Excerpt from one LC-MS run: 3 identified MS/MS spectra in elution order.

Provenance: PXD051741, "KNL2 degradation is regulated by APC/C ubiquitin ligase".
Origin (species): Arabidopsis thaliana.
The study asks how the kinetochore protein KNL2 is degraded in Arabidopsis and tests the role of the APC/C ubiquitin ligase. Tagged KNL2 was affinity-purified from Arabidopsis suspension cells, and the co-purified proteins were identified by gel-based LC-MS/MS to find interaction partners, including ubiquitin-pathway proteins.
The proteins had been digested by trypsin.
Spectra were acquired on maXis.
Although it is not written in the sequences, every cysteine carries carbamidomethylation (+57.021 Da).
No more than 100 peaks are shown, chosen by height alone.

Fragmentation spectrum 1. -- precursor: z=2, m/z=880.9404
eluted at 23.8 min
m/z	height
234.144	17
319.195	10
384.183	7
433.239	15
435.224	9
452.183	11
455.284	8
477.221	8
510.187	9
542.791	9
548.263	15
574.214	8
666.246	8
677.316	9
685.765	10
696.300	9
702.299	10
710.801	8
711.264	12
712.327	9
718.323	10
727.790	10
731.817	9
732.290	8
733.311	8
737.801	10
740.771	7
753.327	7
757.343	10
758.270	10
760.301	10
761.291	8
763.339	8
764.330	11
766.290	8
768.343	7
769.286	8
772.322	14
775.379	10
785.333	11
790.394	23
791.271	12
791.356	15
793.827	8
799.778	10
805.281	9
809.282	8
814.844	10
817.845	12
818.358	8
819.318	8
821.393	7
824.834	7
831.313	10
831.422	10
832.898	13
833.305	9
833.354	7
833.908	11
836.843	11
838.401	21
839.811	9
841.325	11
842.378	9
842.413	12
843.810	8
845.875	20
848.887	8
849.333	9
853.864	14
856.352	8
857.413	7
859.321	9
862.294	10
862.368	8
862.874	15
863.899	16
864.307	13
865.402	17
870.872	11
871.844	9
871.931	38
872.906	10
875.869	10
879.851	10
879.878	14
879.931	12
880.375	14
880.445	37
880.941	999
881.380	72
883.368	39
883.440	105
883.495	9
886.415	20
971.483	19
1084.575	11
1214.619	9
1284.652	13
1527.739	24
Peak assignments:
ion	m/z
y2 +SK	234.144
y4 +QD	477.221
y5 +A	548.263
y6 +E	677.316
y7 +L	790.394
b10	971.483
b11 +L	1084.575
b11++	542.791
b13 +EA	1284.652
b15 +QD	1527.739
p-H2O++	871.931
p++	880.941
Peptide matches:
#1 RLANAVSSGDLEAQDSK - 90%

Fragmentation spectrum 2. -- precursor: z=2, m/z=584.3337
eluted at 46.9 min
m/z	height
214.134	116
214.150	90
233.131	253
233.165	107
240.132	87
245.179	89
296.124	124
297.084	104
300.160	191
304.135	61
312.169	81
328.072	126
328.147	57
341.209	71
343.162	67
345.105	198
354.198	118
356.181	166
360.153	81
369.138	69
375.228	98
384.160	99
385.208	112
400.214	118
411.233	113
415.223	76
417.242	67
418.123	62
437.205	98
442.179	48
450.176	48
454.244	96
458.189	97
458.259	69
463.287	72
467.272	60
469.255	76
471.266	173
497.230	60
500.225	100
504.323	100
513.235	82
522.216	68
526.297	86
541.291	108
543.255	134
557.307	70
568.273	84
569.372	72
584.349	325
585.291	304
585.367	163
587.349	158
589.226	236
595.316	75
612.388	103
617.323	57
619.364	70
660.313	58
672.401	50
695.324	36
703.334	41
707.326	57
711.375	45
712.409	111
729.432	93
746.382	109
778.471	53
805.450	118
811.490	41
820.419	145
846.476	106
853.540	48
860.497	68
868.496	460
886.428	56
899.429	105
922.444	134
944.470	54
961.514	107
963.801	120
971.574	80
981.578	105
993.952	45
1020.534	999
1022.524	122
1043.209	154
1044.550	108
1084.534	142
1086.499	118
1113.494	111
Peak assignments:
ion	m/z
y4	471.266
y6 +QI	712.409
y8 +GV	868.496
y9 +L	981.578
y4-NH3	454.244
Peptide matches:
#1 WLGVQIPQAR - 90%

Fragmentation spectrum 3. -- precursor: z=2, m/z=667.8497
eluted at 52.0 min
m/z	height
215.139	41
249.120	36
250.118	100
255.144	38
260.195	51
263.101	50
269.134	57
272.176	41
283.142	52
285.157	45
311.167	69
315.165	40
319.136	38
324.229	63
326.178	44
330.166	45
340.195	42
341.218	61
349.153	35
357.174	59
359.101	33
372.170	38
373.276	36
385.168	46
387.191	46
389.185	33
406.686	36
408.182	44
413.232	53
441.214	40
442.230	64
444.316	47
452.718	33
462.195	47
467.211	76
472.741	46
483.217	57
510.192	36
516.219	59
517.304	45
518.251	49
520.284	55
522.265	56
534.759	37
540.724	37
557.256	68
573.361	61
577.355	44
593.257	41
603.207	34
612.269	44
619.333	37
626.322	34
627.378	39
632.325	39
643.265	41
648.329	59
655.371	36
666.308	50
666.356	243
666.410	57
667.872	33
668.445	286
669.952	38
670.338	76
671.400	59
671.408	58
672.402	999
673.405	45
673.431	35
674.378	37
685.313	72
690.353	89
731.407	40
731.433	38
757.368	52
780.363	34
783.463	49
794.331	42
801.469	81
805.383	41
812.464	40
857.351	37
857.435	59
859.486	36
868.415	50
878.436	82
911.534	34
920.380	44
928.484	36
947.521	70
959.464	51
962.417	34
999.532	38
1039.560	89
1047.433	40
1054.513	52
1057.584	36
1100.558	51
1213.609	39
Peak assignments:
ion	m/z
y2 +LK	260.195
y3 +L	373.276
y4 +A	444.316
y5 +E	573.361
y7 +EV	801.469
y9 +QQ	1057.584
b8	962.417
y7-H2O	783.463
b4-H2O	516.219
a2	250.118
Peptide matches:
#1 NYQQEVEALLK - 90%